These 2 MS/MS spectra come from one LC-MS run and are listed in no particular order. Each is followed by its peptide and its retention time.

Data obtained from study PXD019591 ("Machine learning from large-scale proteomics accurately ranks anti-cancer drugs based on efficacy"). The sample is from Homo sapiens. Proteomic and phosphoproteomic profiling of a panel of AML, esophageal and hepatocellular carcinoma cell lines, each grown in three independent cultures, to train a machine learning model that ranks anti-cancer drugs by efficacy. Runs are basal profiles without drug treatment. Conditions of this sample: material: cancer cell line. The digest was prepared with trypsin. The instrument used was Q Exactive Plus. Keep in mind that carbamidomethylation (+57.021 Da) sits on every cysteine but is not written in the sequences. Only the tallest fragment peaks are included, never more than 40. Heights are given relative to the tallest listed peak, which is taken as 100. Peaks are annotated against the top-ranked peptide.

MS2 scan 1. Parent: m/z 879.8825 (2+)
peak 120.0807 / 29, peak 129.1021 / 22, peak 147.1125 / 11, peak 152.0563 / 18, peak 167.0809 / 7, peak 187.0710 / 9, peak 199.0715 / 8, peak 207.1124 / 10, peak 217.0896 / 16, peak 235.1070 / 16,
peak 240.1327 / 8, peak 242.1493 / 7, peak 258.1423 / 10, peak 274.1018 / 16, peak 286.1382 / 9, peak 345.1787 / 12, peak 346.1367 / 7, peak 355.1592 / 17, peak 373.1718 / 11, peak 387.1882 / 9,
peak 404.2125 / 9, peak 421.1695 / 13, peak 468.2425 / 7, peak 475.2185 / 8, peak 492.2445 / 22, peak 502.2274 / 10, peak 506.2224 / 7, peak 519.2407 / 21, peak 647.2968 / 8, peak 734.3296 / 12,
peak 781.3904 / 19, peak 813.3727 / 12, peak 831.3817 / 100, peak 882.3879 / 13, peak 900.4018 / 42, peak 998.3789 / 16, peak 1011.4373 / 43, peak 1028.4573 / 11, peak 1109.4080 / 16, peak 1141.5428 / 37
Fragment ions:
  147.1125 y1
  404.2125 y3
  519.2407 y4
  647.2968 y5
  734.3296 y6
  831.3817 y7
  998.3789 y8
  235.1070 b2
  421.1695 b4
  129.1021 y1-H2O
  258.1423 y2-H2O
  387.1882 y3-NH3
  813.3727 y7-H2O
  900.4018 y8-H3PO4
  1028.4573 y9-H3PO4
  1109.4080 y9-NH3
  1141.5428 y10-H3PO4
  346.1367 b3-H2O
  502.2274 b5-H2O
  207.1124 a2
  187.0710 internal EG
  242.1493 internal LQ
  274.1018 internal SEG
  286.1382 internal EGV
  373.1718 internal SEGV
  120.0807 imm(F)
First choice: FSEGVLQS[Phospho]PSQDQEK [99%]
Retention time: 43.9 min

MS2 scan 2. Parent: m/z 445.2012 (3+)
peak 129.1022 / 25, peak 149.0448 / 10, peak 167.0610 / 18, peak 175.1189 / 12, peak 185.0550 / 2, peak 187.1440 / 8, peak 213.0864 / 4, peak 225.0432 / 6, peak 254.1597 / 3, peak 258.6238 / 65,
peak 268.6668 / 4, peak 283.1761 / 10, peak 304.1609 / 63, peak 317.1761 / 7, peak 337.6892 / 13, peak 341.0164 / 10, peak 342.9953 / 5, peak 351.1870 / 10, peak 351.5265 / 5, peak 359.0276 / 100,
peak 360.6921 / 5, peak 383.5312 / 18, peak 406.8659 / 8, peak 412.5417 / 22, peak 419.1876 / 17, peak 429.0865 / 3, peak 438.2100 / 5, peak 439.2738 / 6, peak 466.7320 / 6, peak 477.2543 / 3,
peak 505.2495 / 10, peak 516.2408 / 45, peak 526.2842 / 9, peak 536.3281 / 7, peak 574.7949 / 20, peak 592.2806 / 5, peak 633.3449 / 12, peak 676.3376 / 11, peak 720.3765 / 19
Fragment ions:
  175.1189 y1
  304.1609 y2
  419.1876 y3
  516.2408 y4
  258.6238 y4++
  526.2842 y9++
  185.0550 b2-H3PO4
  438.2100 b4-H3PO4
  592.2806 b6-H3PO4
  720.3765 b7-H3PO4
  360.6921 b7-H3PO4++
  466.7320 b9-H3PO4++
  412.5417 p-H3PO4+++
  213.0864 internal PD
  254.1597 internal PR
  283.1761 internal PGK
  439.2738 internal RPGK
  536.3281 internal PRPGK
First choice: DS[Phospho]PRPGKPDER [99%]
Retention time: 21.7 min